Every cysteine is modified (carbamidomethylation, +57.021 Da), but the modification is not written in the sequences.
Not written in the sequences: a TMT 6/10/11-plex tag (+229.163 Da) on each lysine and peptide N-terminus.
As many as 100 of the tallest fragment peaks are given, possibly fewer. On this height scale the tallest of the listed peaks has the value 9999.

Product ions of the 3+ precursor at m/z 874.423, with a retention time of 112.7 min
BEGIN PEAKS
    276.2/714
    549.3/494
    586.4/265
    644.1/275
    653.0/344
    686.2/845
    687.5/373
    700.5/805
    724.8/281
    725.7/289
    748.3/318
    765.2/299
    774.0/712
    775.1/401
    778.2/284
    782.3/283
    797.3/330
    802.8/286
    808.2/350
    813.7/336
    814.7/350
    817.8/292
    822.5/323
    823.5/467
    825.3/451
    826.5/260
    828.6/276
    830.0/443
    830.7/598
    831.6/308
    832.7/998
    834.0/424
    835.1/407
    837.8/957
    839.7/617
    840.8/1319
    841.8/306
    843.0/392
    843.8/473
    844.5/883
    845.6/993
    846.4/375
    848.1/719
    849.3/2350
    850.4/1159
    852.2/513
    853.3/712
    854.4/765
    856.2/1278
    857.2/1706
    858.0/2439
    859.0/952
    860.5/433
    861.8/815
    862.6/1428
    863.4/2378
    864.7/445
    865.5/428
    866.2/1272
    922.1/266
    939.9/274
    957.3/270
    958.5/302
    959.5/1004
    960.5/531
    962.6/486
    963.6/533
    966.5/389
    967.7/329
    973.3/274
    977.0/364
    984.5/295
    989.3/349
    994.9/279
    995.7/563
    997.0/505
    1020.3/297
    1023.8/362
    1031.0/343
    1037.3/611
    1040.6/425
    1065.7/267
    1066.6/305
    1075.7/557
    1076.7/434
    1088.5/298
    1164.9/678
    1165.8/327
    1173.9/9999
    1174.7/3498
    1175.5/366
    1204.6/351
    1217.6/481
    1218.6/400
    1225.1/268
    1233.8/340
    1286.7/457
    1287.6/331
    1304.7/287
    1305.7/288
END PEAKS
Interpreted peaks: 276.2 (y2), 549.3 (y5), 686.2 (y6), 849.3 (y7), 962.6 (y8), 1204.6 (y10), 844.5 (b5), 959.5 (b6), 1088.5 (b7), 1217.6 (b8), 1304.7 (b9), 1173.9 (b18^2), 700.5 (b10-18^2), 850.4 (y7 M+1), 960.5 (b6 M+1), 1218.6 (b8 M+1), 1305.7 (b9 M+1)
Peptide matches:
  LEWGEDEESLELIYHGTDTR, 99%
Modifications: only the fixed ones
Formula: C112[13C]4H174N27[15N]O41
Intensity explained: 31%
Backbone bonds with an ion: 11 of 19
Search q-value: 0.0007
Species: Homo sapiens
Order not fixed by the main ion series: L1-E5, E11-L12, G16-D18, T19-R20

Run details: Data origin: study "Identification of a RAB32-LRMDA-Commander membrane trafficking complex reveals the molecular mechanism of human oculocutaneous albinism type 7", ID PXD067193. Material from Homo sapiens was analysed. Enzyme: trypsin. Method used for fragmentation: CID. MS2 resolution: low (0.5 m/z tolerance).